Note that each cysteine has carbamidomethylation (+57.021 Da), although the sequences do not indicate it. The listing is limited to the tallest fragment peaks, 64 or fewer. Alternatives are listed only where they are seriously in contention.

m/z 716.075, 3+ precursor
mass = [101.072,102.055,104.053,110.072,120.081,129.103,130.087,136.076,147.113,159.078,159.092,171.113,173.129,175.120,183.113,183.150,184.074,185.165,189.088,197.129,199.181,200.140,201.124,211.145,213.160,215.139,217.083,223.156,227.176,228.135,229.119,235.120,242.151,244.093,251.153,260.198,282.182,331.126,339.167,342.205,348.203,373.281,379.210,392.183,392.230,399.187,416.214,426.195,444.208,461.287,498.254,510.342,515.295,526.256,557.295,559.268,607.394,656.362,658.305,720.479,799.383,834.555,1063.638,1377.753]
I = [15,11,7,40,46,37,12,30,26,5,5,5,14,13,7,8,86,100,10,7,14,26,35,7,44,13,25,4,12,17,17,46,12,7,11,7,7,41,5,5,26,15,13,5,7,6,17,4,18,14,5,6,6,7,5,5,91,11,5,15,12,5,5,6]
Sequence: VLSENILSDLDNLLPHILK, 99%
Calculated mass: 2145.2045 Da | Intensity explained: 46% | From protein: E3 ubiquitin-protein ligase TOM1-like (B11B22.010, Q9P4Z1) | Position in protein: 3499-3517 | Protein's organism: Neurospora crassa
Labelled peaks: y1 at 147.11, y2 at 260.20, y3 at 373.28, y4 at 510.34, y5 at 607.39, y6 at 720.48, b2 at 213.16, b6 at 656.36, y1-H2O at 129.10, y1-NH3 at 130.09, b3-H2O at 282.18, b5-NH3 at 526.26, a2 at 185.17, int SEN at 331.13, int LPH at 348.20, int LSEN at 444.21, int LLPH at 461.29, Imm-E at 102.06, Imm-H at 110.07

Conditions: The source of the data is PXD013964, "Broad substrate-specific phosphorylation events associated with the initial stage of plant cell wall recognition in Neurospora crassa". Derived from Neurospora crassa. The sample: strain: FGSC 2489; genotype: wild type; medium: Vogel's salts, pre-grown on 2% sucrose; treatment: D-xylose; dose: 2 mM; time: 2 minute. Digestion was done with trypsin. MS/MS acquired on Q Exactive.